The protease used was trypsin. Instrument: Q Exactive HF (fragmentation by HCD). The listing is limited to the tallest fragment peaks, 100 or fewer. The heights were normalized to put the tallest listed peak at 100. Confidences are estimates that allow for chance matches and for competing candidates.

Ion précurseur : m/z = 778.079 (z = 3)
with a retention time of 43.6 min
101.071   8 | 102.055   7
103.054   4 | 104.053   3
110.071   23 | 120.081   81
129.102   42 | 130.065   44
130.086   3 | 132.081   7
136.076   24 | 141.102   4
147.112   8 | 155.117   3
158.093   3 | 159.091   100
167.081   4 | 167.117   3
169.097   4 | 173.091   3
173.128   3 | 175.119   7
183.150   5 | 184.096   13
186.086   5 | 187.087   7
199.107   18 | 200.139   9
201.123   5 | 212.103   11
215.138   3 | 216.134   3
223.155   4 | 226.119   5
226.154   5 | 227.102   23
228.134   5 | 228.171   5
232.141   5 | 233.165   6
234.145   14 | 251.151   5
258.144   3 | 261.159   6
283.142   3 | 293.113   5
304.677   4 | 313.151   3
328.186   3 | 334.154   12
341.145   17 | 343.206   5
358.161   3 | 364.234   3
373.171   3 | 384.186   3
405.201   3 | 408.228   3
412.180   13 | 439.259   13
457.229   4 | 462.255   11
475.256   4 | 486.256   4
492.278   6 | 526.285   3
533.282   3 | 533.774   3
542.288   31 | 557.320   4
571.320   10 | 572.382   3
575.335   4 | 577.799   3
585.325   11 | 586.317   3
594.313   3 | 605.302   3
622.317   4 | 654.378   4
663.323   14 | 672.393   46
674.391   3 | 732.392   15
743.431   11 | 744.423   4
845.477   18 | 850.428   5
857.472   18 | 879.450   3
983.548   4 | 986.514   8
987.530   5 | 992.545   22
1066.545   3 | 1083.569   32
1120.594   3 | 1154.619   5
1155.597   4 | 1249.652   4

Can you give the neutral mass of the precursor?
2331.215 Da, obtained as 3 × (m/z − 1.00728).

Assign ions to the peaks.
147.11 = y1 +K, 234.15 = y2 +S, 462.26 = y3 +K[Succinyl], 575.34 = y4 +L, 672.39 = y5 +P, 743.43 = y6 +A, 857.47 = y7 +N, 986.51 = y8 +E, 1083.57 = y9 +P, 542.29 = y9²⁺, 258.14 = b2 +KE, 373.17 = b3 +D, 187.09 = b3²⁺, 486.26 = b4 +L, 585.33 = b5 +V, 732.39 = b6 +F, 845.48 = b7 +I, 992.55 = b8 +F, 1249.65 = b10 +WA, 879.45 = b15²⁺, 129.10 = y1-H2O, 130.09 = y1-NH3, 216.13 = y2-H2O, 654.38 = y5-H2O, 328.19 = y5-NH3²⁺, 1066.55 = y9-NH3, 533.28 = y9-H2O²⁺, 533.77 = y9-NH3²⁺, 141.10 = int AP-CO, 158.09 = int NA-CO, 169.10 = int AP, 186.09 = int NA, 199.11 = int PE-CO, 227.10 = int PE, 233.17 = int FI-CO, 261.16 = int FI, 283.14 = int NAP, 334.15 = int FW, 341.15 = int PEN, 358.16 = int EDL, 408.23 = int FIF, 412.18 = int APEN, 457.23 = int EDLV, 475.26 = int DLVF, 526.29 = int PLK[Succinyl]S, 622.32 = int PENAPL, 102.06 = imm. E, 120.08 = imm. F, 159.09 = imm. W

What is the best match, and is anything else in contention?
KEDLVFIFWAPENAPLK[Succinyl]SK - 0.99

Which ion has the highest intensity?
Identity of m/z 159.091: imm. W - the immonium ion of tryptophan.

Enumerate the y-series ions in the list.
y1, y2, y3, y4, y5, y6, y7, y8 and y9.

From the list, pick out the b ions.
b2, b3, b4, b5, b6, b7, b8, b10 and b15.